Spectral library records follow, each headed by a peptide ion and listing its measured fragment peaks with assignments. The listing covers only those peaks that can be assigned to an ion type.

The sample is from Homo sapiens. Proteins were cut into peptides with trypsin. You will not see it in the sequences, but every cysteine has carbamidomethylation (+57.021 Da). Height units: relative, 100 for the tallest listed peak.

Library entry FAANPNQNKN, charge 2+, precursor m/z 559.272
84.045 9 imm Q-NH3
84.082 63 imm K-NH3
87.056 7 imm N
101.072 9 imm Q
101.108 7 imm K
120.081 100 imm F
133.061 10 y1
191.118 71 a2
219.113 97 b2
243.147 5 y2-H2O
261.157 8 y2
290.149 20 b3
340.161 12 internal PNQ
357.679 24 y6²⁺
375.198 9 y3
404.194 10 b4
414.701 5 y7²⁺
454.206 11 internal NPNQ
486.236 6 y4-NH3
550.260 5 prec-H2O²⁺
582.300 14 internal PNQNK
617.306 7 y5
697.325 17 y6-NH3
714.350 56 y6
725.331 5 b7-H2O
828.382 13 y7
882.417 5 y8-NH3
899.426 19 y8
Match confidence: very high, 99%

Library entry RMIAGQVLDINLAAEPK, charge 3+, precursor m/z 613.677
129.102 38 y1-H2O
147.113 12 y1
201.123 29 b3²⁺
226.154 15 y2-H2O
242.150 36 internal IAG
244.166 55 y2
257.124 21 internal AGQ
285.155 8 internal GQV
299.171 18 internal NLA
328.188 15 internal VLD
329.180 11 b6²⁺
343.162 26 internal DIN
355.199 18 y3-H2O
356.196 9 internal AGQV
370.209 13 internal IAGQ
444.246 13 y4
456.248 18 internal QVLD
472.268 15 b4
515.283 25 y5
529.293 17 b5
591.850 12 y11²⁺
628.362 13 y6
629.360 14 a6
657.350 100 b6
728.427 30 a7
742.410 29 y7
756.418 58 b7
855.480 10 y8
869.499 15 b8
970.523 34 y9
984.534 40 b9
1083.600 13 y10
Match confidence: very high, 99%